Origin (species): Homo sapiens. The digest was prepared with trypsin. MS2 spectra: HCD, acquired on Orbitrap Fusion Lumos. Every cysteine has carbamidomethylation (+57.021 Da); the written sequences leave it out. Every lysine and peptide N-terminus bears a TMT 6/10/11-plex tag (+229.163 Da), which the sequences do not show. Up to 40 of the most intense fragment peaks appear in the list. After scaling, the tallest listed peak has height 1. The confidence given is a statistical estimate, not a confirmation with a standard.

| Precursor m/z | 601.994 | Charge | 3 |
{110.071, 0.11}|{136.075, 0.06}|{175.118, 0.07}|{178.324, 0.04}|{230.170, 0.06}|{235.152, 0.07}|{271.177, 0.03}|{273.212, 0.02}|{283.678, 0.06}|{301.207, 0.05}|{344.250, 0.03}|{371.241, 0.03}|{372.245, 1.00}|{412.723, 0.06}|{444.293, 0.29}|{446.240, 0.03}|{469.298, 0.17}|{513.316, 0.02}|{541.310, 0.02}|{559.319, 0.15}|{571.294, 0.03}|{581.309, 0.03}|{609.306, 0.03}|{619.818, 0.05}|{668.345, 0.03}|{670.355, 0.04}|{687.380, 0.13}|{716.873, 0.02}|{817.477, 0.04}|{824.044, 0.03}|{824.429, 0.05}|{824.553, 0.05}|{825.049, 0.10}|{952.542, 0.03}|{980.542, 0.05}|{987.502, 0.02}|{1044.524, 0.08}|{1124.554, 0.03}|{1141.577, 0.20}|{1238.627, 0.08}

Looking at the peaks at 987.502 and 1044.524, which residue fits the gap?
With a residue mass of 57.021, glycine (G) matches the gap of 57.022.

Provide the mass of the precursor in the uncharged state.
Taking the proton mass 1.00728 off the m/z and then multiplying by 3 gives 1802.960 Da.

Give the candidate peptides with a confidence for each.
AAPPPPGYHQN(deam)GVIR - 99%

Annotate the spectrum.
175.118 = y1 | 444.293 = y4 | 559.319 = y5 | 687.380 = y6 | 412.723 = y7²⁺ | 987.502 = y8 | 1044.524 = y9 | 1141.577 = y10 | 571.294 = y10²⁺ | 1238.627 = y11 | 619.818 = y11²⁺ | 668.345 = y12²⁺ | 716.873 = y13²⁺ | 301.207 = b1 | 372.245 = b2 | 469.298 = b3 | 817.477 = b7 | 980.542 = b8 | 271.177 = y2-NH3 | 670.355 = y6-NH3 | 1124.554 = y10-NH3 | 273.212 = a1 | 344.250 = a2 | 952.542 = a8 | 446.240 = int PPPPG | 609.306 = int PPPPGY | 110.071 = H immonium | 136.075 = Y immonium | 230.170 = tag ion